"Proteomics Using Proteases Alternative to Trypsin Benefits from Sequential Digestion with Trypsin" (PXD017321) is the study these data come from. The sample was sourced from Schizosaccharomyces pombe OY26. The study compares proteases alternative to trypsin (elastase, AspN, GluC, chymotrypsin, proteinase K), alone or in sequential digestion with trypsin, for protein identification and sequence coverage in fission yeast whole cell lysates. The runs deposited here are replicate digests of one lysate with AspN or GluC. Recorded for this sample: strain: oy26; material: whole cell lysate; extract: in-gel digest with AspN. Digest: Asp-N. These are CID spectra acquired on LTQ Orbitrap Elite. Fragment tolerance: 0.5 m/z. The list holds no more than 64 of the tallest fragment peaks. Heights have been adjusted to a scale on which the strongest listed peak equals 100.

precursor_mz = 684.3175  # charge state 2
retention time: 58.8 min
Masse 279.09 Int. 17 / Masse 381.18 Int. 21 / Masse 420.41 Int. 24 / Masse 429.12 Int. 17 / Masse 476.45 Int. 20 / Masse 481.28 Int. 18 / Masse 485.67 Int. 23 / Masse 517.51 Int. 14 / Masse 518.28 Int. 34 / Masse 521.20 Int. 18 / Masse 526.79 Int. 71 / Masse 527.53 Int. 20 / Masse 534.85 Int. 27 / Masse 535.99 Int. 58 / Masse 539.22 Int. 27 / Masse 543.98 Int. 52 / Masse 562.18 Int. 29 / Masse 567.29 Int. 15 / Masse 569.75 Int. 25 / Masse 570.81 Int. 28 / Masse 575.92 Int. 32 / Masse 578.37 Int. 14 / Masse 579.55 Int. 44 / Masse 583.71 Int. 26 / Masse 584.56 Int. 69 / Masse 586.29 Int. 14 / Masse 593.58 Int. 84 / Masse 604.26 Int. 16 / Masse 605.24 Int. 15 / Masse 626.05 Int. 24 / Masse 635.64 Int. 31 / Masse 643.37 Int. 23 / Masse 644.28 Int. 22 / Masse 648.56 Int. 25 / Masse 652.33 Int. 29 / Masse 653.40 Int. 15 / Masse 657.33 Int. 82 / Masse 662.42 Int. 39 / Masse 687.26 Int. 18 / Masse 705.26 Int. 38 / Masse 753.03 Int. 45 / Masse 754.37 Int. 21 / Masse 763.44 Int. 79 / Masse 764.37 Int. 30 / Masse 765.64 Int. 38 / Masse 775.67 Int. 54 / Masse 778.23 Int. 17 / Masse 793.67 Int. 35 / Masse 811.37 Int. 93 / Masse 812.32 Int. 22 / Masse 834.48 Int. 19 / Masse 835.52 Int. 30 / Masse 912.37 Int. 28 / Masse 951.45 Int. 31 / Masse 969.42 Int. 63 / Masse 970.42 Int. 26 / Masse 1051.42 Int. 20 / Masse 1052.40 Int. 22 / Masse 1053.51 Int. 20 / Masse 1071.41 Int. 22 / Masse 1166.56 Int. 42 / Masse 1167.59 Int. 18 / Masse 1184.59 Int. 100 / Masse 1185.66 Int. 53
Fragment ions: y5 = 662.42, y6 = 763.44, y7 = 834.48, y9 = 1051.42, y10++ = 575.92, b6 = 604.26, b7 = 705.26, b10++ = 543.98, b6-H2O = 586.29, b7-H2O = 687.26, y6 iso1 = 764.37
Best candidate: DTVGC(cam)ATPRQVY at M+1 - 85%; alternatively other - 15%
Calculated monoisotopic mass: 1365.6347 Da
Cleavages seen: 6 of 11
From protein: Homocitrate synthase, mitochondrial (lys4, Q9Y823)
Residues: 196-207
Precursor neutral mass: 1366.620 Da (M+1 peak)
Stretches of unproven order: D1-T2, G4-C5, P8-Q10, V11-Y12